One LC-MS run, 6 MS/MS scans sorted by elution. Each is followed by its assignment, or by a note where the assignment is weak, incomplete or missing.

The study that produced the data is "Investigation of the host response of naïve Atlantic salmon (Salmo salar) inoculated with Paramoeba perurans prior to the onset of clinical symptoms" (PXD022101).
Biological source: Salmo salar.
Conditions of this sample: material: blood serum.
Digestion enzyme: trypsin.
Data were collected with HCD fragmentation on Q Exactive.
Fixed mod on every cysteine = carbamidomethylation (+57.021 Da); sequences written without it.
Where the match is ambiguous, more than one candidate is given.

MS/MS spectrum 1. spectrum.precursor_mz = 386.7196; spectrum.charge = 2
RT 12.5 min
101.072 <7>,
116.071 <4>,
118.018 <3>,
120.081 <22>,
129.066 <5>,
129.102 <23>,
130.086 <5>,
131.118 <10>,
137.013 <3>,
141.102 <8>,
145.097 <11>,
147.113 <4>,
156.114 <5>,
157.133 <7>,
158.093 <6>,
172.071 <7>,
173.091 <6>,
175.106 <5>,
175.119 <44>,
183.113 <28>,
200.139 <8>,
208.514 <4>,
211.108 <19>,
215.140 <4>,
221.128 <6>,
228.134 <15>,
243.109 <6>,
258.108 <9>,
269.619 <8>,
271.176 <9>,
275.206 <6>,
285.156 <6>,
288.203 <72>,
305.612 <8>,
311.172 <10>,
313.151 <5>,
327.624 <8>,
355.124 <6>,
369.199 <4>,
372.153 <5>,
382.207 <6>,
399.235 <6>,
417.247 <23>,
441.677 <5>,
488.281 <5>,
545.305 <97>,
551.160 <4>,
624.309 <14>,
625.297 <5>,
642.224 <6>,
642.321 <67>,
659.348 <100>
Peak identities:
int GA-CO	101.072
int GA	129.066
y1-NH3	158.093
int NG	172.071
y1	175.119
a2	200.139
b2-NH3	211.108
b2	228.134
int NGA	243.109
int GAE	258.108
y2-NH3	271.176
b3	285.156
y2	288.203
int NGAE	372.153
y3-H2O	399.235
y3	417.247
y4	488.281
y5	545.305
y6-NH3	642.321
y6	659.348
Match: LNGAEIR
How sure: 50%
Alternatives: INGAEIR - 50%

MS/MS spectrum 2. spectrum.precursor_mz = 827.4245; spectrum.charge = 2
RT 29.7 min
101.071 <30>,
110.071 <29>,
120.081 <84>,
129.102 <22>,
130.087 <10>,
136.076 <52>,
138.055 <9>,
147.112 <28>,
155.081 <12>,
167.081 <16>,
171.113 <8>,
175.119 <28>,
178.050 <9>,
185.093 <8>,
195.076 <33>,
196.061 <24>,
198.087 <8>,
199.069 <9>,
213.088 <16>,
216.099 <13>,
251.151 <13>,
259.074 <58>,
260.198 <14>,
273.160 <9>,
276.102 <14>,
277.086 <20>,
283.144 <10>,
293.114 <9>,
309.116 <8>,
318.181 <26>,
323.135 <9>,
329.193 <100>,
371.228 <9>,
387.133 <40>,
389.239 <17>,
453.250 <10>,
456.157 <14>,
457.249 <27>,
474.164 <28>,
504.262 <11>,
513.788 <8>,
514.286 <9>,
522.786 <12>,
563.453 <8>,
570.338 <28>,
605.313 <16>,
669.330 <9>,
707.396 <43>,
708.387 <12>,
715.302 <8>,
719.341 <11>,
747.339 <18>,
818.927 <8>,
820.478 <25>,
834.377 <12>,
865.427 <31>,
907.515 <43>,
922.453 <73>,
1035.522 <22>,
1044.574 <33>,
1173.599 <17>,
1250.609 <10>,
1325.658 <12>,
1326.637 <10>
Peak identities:
Q immonium	101.071
H immonium	110.071
F immonium	120.081
Y immonium	136.076
int PG	155.081
b2	171.113
y1	175.119
int LH	251.151
int YE	293.114
b3	318.181
y3	329.193
y4	457.249
y9-H2O^2	513.788
y9-H2O^2 M+1	514.286
y9^2	522.786
y5	570.338
y6	707.396
b6	747.339
p-NH3^2	818.927
y7	820.478
b7	834.377
y8	907.515
y9	1044.574
y10	1173.599
b11	1325.658
Match: LGFYEHSLHLQPGR
How sure: 99%
Alternatives: none

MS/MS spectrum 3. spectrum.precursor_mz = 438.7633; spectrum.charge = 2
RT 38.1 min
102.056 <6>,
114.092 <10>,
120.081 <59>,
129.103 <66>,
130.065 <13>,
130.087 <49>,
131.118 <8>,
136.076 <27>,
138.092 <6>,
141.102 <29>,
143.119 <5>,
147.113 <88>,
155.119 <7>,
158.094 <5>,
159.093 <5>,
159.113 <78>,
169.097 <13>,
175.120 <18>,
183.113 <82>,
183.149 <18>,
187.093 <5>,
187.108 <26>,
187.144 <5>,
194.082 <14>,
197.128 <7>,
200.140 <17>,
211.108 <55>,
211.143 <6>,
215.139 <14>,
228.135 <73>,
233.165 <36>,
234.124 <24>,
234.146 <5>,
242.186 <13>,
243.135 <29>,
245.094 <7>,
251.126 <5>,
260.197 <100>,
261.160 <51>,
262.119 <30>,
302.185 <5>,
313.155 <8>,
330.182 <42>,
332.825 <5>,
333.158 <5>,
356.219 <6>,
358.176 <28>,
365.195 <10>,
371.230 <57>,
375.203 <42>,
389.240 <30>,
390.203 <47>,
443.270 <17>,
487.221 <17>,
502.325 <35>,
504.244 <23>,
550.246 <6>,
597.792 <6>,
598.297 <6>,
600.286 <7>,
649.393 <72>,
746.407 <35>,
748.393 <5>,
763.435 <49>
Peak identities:
E immonium	102.056
F immonium	120.081
y1-H2O	129.103
y1-NH3	130.087
y1	147.113
a2	200.140
b2-NH3	211.108
int LE-CO	215.139
b2	228.135
int FL-CO	233.165
int NF-CO	234.124
y2-H2O	242.186
int LE	243.135
y2	260.197
int FL	261.160
int NF	262.119
int LEI	356.219
b3-NH3	358.176
y3-H2O	371.230
b3	375.203
y3	389.240
int FLE	390.203
y4	502.325
int NFLE	504.244
y5	649.393
y6-NH3	746.407
y6	763.435
Match: INFLEIK
How sure: 99%
Alternatives: none

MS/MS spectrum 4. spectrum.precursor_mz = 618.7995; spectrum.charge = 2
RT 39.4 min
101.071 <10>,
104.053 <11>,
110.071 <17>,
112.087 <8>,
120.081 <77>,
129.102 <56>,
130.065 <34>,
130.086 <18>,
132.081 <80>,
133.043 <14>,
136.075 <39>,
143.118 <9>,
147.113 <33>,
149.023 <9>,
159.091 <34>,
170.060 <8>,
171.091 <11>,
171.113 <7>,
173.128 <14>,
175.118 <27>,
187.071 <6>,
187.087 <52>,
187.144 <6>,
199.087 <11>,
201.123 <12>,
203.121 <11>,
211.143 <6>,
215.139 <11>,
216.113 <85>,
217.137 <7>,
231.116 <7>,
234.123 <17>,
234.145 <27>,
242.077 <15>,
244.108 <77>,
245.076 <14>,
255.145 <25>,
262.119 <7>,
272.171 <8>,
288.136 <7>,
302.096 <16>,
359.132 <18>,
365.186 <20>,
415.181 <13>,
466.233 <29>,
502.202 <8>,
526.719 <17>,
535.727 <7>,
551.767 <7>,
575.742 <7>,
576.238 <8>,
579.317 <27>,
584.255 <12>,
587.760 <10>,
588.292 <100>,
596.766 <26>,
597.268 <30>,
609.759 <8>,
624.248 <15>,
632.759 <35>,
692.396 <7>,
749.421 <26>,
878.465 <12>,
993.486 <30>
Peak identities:
M immonium	104.053
y1-H2O	129.102
y1-NH3	130.086
y1	147.113
W immonium	159.091
a2	216.113
y2	234.145
b2	244.108
int DEG	302.096
b3	359.132
y3	365.186
int DEGI	415.181
y4	466.233
y5	579.317
y6	692.396
y7	749.421
y8	878.465
y9	993.486
Match: GWDEGILTMSK
How sure: 99%
Alternatives: none

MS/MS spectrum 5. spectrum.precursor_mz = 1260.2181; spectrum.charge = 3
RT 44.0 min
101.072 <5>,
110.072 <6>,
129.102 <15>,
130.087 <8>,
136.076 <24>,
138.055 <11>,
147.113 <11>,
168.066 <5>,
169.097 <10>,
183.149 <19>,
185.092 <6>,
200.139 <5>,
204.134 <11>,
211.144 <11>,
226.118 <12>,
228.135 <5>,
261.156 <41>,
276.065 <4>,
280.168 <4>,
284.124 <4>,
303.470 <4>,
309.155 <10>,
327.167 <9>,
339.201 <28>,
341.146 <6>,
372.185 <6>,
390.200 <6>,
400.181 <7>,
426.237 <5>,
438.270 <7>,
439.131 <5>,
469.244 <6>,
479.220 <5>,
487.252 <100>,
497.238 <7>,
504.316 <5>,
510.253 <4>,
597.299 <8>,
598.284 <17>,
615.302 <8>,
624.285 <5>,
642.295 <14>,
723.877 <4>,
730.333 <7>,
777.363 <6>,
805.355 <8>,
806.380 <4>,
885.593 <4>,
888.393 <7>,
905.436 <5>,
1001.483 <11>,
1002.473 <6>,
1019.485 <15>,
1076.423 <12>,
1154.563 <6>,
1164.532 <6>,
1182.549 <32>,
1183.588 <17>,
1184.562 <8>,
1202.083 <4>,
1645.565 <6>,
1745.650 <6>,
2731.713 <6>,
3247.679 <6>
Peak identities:
Q immonium	101.072
H immonium	110.072
y1-H2O	129.102
y1-NH3	130.087
Y immonium	136.076
y1	147.113
int PA	169.097
int PI-CO	183.149
int SP	185.092
int QV-CO	200.139
y2	204.134
int PI	211.144
int QP	226.118
int QV	228.135
y3	261.156
int CD	276.065
int PEG	284.124
int PAGT	327.167
int PIQ	339.201
int DQP	341.146
y4-H2O	372.185
y4	390.200
int PIQV	438.270
y5-H2O	469.244
y5	487.252
b10^2	510.253
y6-H2O	597.299
y6-NH3	598.284
y6	615.302
b7-H2O	624.285
b7	642.295
y7	730.333
a8	777.363
b8	805.355
b9-H2O	888.393
b10-H2O	1001.483
b10	1019.485
y10	1076.423
a11	1154.563
b11-H2O	1164.532
b11	1182.549
y14	1645.565
Match: GFGHSGVYTIYPAGTTSPIQVYCDMGCEDQPEGGK
How sure: 90%
Alternatives: none

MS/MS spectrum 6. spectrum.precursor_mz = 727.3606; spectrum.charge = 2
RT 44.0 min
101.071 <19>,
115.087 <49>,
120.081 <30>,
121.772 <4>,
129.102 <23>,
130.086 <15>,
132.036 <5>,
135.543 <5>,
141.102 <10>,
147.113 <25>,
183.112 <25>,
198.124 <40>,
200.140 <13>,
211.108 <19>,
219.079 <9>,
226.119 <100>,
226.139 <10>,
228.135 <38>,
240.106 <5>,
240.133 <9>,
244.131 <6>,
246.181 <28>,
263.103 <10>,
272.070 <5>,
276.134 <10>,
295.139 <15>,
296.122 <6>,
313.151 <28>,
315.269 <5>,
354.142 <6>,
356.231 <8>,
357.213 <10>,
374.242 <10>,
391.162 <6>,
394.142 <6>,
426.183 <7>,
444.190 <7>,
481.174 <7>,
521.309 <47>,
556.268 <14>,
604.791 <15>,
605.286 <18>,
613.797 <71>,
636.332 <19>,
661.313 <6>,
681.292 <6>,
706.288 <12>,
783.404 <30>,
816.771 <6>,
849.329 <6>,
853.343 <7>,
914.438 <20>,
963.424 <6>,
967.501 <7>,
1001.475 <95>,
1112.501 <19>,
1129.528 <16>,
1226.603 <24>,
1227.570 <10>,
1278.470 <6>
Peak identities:
Q immonium	101.071
F immonium	120.081
y1-H2O	129.102
y1-NH3	130.086
y1	147.113
int PQ-CO	198.124
a2	200.140
b2-NH3	211.108
int SM	219.079
int PQ	226.119
b2	228.135
y2	246.181
int FD	263.103
int FQ	276.134
int PQS-H2O	295.139
int PQS	313.151
y3-H2O	356.231
y3-NH3	357.213
y3	374.242
int DFQ	391.162
int MFD	394.142
int PQSM	444.190
int SMFD	481.174
y4	521.309
y9-H2O^2	556.268
y10-H2O^2	604.791
y10-NH3^2	605.286
y10^2	613.797
y5	636.332
int PQSMFD	706.288
y6	783.404
y7	914.438
y8	1001.475
y9-NH3	1112.501
y9	1129.528
Match: INPQSMFDFQVK
How sure: 99%
Alternatives: none